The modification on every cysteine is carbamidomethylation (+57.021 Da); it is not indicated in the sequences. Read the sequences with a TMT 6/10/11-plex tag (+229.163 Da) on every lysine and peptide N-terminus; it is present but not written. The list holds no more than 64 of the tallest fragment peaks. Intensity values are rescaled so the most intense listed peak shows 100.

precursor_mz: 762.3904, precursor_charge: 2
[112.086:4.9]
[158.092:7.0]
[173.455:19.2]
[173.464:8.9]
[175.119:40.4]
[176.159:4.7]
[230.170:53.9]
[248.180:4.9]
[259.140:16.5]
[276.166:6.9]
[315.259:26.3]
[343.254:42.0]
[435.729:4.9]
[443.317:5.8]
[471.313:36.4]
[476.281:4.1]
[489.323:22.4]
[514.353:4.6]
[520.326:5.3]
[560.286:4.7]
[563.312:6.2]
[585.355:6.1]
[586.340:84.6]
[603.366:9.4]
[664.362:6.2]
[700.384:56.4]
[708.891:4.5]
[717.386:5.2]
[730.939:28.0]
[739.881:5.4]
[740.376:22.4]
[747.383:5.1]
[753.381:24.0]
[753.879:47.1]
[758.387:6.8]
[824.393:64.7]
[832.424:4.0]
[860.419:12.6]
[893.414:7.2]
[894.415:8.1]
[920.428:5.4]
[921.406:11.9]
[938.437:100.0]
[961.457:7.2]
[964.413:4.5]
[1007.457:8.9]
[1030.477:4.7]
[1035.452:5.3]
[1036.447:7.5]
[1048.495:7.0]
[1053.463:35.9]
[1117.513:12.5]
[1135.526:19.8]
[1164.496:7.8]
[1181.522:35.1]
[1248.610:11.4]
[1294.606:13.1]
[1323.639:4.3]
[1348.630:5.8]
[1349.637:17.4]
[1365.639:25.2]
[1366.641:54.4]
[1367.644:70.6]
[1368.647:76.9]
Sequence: LQN[Deamidated]NCTSSITR, confident, 98%
Calculated monoisotopic mass: 1522.7612 Da | Mass error: +3.3 ppm | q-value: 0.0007 | Species: Homo sapiens | Precursor neutral mass: 1522.766 Da
Peak annotations:
[112.086:4.9] R-NH3 immonium
[158.092:7.0] y1-NH3
[173.455:19.2] n/a
[173.464:8.9] n/a
[175.119:40.4] y1
[176.159:4.7] n/a
[230.170:53.9] tag ion
[248.180:4.9] n/a
[259.140:16.5] y2-NH3
[276.166:6.9] y2
[315.259:26.3] a1
[343.254:42.0] b1
[435.729:4.9] n/a
[443.317:5.8] a2
[471.313:36.4] b2
[476.281:4.1] y4
[489.323:22.4] n/a
[514.353:4.6] n/a
[520.326:5.3] n/a
[560.286:4.7] n/a
[563.312:6.2] y5
[585.355:6.1] n/a
[586.340:84.6] b3
[603.366:9.4] n/a
[664.362:6.2] y6
[700.384:56.4] b4
[708.891:4.5] n/a
[717.386:5.2] n/a
[730.939:28.0] n/a
[739.881:5.4] n/a
[740.376:22.4] n/a
[747.383:5.1] n/a
[753.381:24.0] parent-H2O++
[753.879:47.1] parent-NH3++
[758.387:6.8] n/a
[824.393:64.7] y7
[832.424:4.0] a5
[860.419:12.6] b5
[893.414:7.2] n/a
[894.415:8.1] n/a
[920.428:5.4] y8-H2O
[921.406:11.9] y8-NH3
[938.437:100.0] y8
[961.457:7.2] b6
[964.413:4.5] n/a
[1007.457:8.9] n/a
[1030.477:4.7] b7-H2O
[1035.452:5.3] y9-H2O
[1036.447:7.5] n/a
[1048.495:7.0] b7
[1053.463:35.9] y9
[1117.513:12.5] b8-H2O
[1135.526:19.8] b8
[1164.496:7.8] y10-NH3
[1181.522:35.1] y10
[1248.610:11.4] b9
[1294.606:13.1] n/a
[1323.639:4.3] n/a
[1348.630:5.8] n/a
[1349.637:17.4] n/a
[1365.639:25.2] n/a
[1366.641:54.4] n/a
[1367.644:70.6] n/a
[1368.647:76.9] n/a

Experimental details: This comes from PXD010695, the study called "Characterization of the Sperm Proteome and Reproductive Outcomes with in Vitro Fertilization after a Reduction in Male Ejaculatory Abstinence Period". Species: Homo sapiens. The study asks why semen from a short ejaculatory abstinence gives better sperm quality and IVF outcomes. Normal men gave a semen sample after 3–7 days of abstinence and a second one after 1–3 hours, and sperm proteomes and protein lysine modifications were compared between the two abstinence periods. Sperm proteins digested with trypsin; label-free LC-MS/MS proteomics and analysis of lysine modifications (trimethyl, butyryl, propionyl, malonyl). Sample details: material: sperm from semen; clinical group: normal. Peptides were produced with trypsin as the protease. Fragmentation by HCD; spectra measured on Orbitrap Fusion.